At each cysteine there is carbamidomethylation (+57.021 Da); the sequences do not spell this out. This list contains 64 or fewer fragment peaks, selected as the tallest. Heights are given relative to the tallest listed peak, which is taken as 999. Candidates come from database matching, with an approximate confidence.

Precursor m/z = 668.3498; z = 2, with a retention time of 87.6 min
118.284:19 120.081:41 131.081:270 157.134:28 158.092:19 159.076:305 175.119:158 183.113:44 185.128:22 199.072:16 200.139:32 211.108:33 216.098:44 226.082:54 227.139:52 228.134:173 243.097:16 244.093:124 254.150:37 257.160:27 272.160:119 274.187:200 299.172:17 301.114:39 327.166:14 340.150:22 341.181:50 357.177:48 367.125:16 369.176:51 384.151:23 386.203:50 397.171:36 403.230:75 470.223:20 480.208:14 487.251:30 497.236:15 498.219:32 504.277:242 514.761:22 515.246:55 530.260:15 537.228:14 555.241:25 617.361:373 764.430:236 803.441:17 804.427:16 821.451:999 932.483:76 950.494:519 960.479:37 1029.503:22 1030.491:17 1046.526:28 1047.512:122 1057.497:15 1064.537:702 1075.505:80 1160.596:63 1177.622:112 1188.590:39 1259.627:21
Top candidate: SALNEGFLTEVR
Match probability: 99%
PTMs: none | Elemental formula: C58H94N16O20 | Calculated mass: 1334.6830 Da | Precursor mass error: +1.5 ppm | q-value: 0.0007 | Protein's organism: Bos taurus | Neutral mass: 1334.685 Da | Specificity: one end was not made by the enzyme | Order not fixed by the main ion series: S1-A2
Fragment ions:
| m/z | ion |
|---|---|
| 120.081 | Imm-F |
| 131.081 | a2 |
| 157.134 | int(AL-CO) |
| 158.092 | y1-NH3 |
| 159.076 | b2 |
| 175.119 | y1 |
| 185.128 | int(AL) |
| 200.139 | int(LN-CO) |
| 216.098 | int(NE-CO) |
| 226.082 | int(NE-H2O) |
| 228.134 | int(LN) |
| 244.093 | int(NE) |
| 254.150 | b3-H2O |
| 257.160 | y2-NH3 |
| 272.160 | b3 |
| 274.187 | y2 |
| 299.172 | int(ALN) |
| 301.114 | int(NEG) |
| 357.177 | int(LNE) |
| 369.176 | b4-NH3 |
| 386.203 | b4 |
| 403.230 | y3 |
| 487.251 | y4-NH3 |
| 497.236 | b5-H2O |
| 498.219 | b5-NH3 |
| 504.277 | y4 |
| 515.246 | b5 |
| 555.241 | b6-NH3 |
| 617.361 | y5 |
| 764.430 | y6 |
| 803.441 | y7-H2O |
| 804.427 | y7-NH3 |
| 821.451 | y7 |
| 932.483 | y8-H2O |
| 950.494 | y8 |
| 1046.526 | y9-H2O |
| 1047.512 | y9-NH3 |
| 1064.537 | y9 |
| 1160.596 | y10-NH3 |
| 1177.622 | y10 |

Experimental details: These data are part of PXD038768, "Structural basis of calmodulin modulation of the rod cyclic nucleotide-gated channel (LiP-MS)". Organism of origin: Bos taurus. The sample: material: rod outer segment membranes. Enzymatic digestion was performed using trypsin. Precursors were fragmented using HCD; instrument: Orbitrap Exploris 480.